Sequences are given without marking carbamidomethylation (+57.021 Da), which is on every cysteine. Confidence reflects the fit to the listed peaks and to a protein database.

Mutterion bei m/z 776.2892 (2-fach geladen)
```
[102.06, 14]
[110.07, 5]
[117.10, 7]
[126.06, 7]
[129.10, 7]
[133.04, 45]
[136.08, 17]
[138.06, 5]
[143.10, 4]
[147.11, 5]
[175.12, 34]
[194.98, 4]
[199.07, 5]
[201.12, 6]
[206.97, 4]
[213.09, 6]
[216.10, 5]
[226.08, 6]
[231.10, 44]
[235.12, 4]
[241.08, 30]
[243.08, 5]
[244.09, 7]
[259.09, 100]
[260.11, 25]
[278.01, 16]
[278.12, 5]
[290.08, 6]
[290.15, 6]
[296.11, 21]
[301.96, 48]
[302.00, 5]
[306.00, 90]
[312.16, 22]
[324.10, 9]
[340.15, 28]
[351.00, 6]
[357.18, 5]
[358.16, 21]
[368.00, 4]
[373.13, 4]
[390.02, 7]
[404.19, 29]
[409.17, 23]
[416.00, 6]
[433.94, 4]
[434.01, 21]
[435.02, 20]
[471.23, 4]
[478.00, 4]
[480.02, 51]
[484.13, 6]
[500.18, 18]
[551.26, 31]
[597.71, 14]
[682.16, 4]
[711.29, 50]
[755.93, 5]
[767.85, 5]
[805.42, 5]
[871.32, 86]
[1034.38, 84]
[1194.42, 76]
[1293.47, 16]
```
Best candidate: EEVCYCCFNDR
Chance of being right: 99%
Monoisotopic mass: 1550.5588 Da
Matched intensity: 64%
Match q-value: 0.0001
Measured neutral mass: 1550.564 Da
Order not fixed by the main ion series: none
Annotated peaks: 175.12 is y1, 290.15 is y2, 404.19 is y3, 551.26 is y4, 711.29 is y5, 871.32 is y6, 1034.38 is y7, 1194.42 is y8, 597.71 is y8++, 1293.47 is y9, 259.09 is b2, 358.16 is b3, 241.08 is b2-H2O, 340.15 is b3-H2O, 500.18 is b4-H2O, 102.06 is a1, 231.10 is a2, 260.11 is internal VC, 296.11 is internal CY-CO, 324.10 is internal CY, 484.13 is internal CYC, 133.04 is imm C(cam), 136.08 is imm Y

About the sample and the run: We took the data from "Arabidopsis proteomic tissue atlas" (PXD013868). The origin of the sample is Arabidopsis thaliana. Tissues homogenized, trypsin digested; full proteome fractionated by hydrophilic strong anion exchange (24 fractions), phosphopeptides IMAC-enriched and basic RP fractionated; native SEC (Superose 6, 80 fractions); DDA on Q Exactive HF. Recorded for this sample: strain: Columbia-0; genotype: wild type. For digestion, trypsin was used. Precursors were fragmented using HCD; instrument: Q Exactive HF.